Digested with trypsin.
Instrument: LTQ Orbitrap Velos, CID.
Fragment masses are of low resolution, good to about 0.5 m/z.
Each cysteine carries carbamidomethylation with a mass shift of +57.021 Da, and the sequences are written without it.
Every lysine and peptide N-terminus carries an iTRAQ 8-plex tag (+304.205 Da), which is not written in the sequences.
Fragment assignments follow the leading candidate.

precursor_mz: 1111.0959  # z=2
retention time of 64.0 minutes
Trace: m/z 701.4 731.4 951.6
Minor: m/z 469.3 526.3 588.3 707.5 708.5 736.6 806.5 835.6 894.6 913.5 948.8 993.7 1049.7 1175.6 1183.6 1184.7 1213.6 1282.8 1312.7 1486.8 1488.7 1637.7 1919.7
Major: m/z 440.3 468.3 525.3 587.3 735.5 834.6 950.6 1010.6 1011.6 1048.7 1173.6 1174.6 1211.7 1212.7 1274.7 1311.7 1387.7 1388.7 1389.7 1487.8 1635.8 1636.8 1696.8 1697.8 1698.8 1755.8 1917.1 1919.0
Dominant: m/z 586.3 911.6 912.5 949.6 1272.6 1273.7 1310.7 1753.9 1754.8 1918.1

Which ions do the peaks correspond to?
y4 at 586.3; y5 at 701.4; y7 at 911.6; y8 at 1010.6; y9 at 1173.6; y10 at 1272.6; y11 at 1387.7; y12 at 1486.8; y14 at 1696.8; y15 at 1753.9; b1 at 468.3; b2 at 525.3; b4 at 735.5; b5 at 834.6; b6 at 949.6; b7 at 1048.7; b8 at 1211.7; b9 at 1310.7; b12 at 1635.8; y7-NH3 at 894.6; a1 at 440.3; a4 at 707.5; a5 at 806.5; a8 at 1183.6; a9 at 1282.8; b1 isotope at 469.3; b2 isotope at 526.3; b4 isotope at 736.6; b5 isotope at 835.6; b6 isotope at 950.6; b7 isotope at 1049.7; y9 isotope at 1174.6; b8 isotope at 1212.7; b9 isotope at 1311.7; b12 isotope at 1636.8

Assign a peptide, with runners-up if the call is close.
YGPIVDVYVPLDFYTR
Confidence: very high

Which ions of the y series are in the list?
y4, y5, y7, y8, y9, y10, y11, y12, y14 and y15.

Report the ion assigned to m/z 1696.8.
mz=1696.8; ion=y14; description=the last 14 residues (PIVDVYVPLDFYTR), charge 1+